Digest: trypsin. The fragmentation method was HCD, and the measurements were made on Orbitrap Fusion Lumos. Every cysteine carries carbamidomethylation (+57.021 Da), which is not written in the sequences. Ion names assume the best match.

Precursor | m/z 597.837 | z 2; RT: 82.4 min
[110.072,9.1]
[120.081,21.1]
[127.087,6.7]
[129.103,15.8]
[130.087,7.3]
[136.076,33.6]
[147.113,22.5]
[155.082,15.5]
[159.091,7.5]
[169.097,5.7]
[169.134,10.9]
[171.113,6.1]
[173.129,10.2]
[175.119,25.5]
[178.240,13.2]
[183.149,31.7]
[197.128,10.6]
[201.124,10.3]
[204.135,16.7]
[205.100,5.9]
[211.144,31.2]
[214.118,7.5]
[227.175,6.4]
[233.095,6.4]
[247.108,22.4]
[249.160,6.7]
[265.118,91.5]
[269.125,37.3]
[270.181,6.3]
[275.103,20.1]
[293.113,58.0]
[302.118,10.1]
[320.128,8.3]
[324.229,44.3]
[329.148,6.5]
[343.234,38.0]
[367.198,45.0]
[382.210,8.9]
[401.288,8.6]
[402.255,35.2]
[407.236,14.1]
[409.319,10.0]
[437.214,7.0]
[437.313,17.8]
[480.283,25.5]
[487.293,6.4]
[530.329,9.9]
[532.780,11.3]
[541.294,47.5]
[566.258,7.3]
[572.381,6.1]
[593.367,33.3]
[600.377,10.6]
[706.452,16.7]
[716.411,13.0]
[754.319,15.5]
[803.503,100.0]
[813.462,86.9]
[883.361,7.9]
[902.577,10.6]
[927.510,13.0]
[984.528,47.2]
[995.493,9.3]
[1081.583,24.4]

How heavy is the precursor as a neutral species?
1193.659 Da, found by subtracting 1.00728 from the m/z and multiplying the difference by 2.

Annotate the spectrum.
immonium W = 159.091; y1 = 175.119; a2 = 183.149; b2 = 211.144; int PGN = 269.125; b4 = 382.210; y3 = 401.288; y6 2+ = 407.236; y4 = 530.329; y9-NH3 2+ = 532.780; y9 2+ = 541.294; y5 = 716.411; y6 = 813.462; y7 = 927.510; y8 = 984.528; y9 = 1081.583

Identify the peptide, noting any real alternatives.
1) IPGNPWEIIR (prob. 99%)
Probably mixed in: EYVPLLIYGK [z=2] - y1 = 147.113; y2 = 204.135; b2 = 293.113; y3 = 367.198; y4 = 480.283; y5 = 593.367; y6 = 706.452; y7 = 803.503; y8 = 902.577